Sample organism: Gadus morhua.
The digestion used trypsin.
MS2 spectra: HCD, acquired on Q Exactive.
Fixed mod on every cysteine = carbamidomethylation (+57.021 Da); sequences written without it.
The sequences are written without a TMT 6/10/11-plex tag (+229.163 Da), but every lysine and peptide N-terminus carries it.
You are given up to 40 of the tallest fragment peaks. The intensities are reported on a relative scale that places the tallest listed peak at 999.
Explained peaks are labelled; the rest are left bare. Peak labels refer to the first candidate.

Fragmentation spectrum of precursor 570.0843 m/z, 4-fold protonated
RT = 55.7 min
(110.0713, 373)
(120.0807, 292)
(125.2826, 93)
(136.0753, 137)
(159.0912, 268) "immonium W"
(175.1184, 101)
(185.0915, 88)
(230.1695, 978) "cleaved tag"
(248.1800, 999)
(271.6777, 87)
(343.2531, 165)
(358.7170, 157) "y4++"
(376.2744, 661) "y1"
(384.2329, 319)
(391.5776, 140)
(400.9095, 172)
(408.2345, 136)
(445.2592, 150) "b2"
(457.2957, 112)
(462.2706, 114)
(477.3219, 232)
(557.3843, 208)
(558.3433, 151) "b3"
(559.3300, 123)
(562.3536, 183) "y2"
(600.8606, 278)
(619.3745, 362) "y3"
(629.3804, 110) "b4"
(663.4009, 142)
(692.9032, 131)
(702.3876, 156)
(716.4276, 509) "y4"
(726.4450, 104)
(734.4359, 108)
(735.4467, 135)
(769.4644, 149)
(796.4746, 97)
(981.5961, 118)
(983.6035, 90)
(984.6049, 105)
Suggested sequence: TNLAM(ox)MKPSLPGWK [low, 55%]; else TNLAMM(ox)KPSLPGWK [low, 45%]
The site of the modification is ambiguous.
Observed mass: 2276.308 Da